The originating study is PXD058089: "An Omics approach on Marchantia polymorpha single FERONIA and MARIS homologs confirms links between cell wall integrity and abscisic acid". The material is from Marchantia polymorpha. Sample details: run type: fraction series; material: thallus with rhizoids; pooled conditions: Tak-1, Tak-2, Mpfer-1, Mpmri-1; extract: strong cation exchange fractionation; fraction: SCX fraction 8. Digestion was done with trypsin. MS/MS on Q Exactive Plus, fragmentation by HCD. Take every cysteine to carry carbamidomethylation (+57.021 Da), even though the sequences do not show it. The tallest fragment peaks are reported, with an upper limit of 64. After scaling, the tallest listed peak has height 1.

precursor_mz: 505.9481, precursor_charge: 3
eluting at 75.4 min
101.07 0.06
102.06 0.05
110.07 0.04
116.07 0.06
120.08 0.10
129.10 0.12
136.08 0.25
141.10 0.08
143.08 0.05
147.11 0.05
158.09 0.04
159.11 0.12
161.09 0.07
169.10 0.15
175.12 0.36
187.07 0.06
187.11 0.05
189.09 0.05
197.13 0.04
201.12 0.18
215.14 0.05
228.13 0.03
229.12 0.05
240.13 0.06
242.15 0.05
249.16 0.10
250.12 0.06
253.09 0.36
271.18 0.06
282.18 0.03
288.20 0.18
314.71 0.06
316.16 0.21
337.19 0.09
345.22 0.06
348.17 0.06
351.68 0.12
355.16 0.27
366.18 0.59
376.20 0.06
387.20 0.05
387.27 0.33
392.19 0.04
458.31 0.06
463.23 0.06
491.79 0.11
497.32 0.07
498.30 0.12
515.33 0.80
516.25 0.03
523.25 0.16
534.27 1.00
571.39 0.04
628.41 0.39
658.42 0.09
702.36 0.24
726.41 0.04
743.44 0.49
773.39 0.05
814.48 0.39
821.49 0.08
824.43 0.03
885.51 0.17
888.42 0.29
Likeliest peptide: DHLPAPAADIQVLR [99%]
Elemental formula: C67H110N20O20 | Calculated monoisotopic mass: 1514.8205 Da | Precursor mass error: +1.3 ppm | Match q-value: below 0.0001 | From protein: NADH-cytochrome b5 reductase (AXG93_3017s1070, A0A176WGT6) | Species: Marchantia polymorpha | Neutral mass: 1514.822 Da
Interpreted peaks:
175.12 → y1
288.20 → y2
387.27 → y3
515.33 → y4
628.41 → y5
314.71 → y5^2
743.44 → y6
814.48 → y7
885.51 → y8
491.79 → y9^2
253.09 → b2
366.18 → b3
463.23 → b4
534.27 → b5
316.16 → b6^2
702.36 → b7
351.68 → b7^2
773.39 → b8
387.20 → b8^2
888.42 → b9
158.09 → y1-NH3
271.18 → y2-NH3
497.32 → y4-H2O
498.30 → y4-NH3
348.17 → b3-H2O
516.25 → b5-H2O
141.10 → internal PA-CO
143.08 → internal AA
169.10 → internal PA
187.07 → internal AD
201.12 → internal DI-CO
228.13 → internal QV
229.12 → internal DI
240.13 → internal APA
242.15 → internal IQ
282.18 → internal LPA
337.19 → internal PAPA
355.16 → internal PAAD
523.25 → internal PAPAAD
101.07 → imm Q
110.07 → imm H
Further peaks fit a co-eluting peptide: STYSLLGLR, charge 2, m/z 505.29; its peaks: b2 189.09, y3 345.22, y4 458.31, y5 571.39, y6 658.42, y7 821.49